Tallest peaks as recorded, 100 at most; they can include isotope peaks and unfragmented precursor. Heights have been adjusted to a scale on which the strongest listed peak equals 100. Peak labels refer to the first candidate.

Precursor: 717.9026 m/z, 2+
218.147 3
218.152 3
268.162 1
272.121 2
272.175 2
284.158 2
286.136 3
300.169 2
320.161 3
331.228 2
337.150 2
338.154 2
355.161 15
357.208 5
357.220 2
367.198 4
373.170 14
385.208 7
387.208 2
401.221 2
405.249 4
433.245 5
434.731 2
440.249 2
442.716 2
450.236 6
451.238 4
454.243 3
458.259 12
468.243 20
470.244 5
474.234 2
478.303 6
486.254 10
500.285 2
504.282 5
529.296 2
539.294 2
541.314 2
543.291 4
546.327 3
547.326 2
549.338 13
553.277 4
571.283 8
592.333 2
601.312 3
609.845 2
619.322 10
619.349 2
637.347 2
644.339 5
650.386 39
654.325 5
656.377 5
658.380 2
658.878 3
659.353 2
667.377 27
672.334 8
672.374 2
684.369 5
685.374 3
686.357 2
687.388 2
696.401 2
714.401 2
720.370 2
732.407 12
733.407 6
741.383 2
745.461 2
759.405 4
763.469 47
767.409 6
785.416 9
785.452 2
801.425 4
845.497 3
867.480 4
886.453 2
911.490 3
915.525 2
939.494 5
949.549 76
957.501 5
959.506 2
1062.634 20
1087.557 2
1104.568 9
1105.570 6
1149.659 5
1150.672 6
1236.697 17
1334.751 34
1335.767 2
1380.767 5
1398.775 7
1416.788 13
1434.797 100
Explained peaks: y2+ (218.15), y3+ (331.23), y4+ (478.30), y5+ (549.34), y6+ (650.39), y7+ (763.47), y8+ (949.55), y9+ (1062.63), y10+ (1149.66), y11+ (1236.70), y12++ (667.38), b3+ (286.14), b4+ (373.17), b5+ (486.25), b6+ (672.33), b7+ (785.42), b9+ (957.50), b10+ (1104.57), y7-H2O+ (745.46), y11-H2O++ (609.85), y12-H2O++ (658.38), b4-H2O+ (355.16), b5-H2O+ (468.24), b6-H2O+ (654.33), b7-H2O+ (767.41), b9-H2O+ (939.49), a5+ (458.26), a6+ (644.34), prec+ (1434.80), internal-PSS (272.12), internal-IW-CO (272.18), internal-IW (300.17), internal-TAF (320.16), internal-PSSI (385.21), internal-LTAF (433.25), internal-SSIW (474.23), internal-SIWL (500.29), internal-PSSIW (571.28), internal-PSSIWL (684.37), y12-H2O++ 13C (658.88), internal-PSSIWL 13C (685.37), b10+ 13C (1105.57), y10+ 13C (1150.67)
Candidate peptides: {"TPSSIWLTAFIAK": "near certain, 99%"}
PTMs: none
Error: -0.8 ppm
Bond coverage: 11 of 12
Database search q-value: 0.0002
Measured neutral mass: 1433.791 Da
Stretches of unproven order: A12-K13

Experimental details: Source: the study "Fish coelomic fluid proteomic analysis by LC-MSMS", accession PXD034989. Enzyme: trypsin. The instrument used was timsTOF Pro.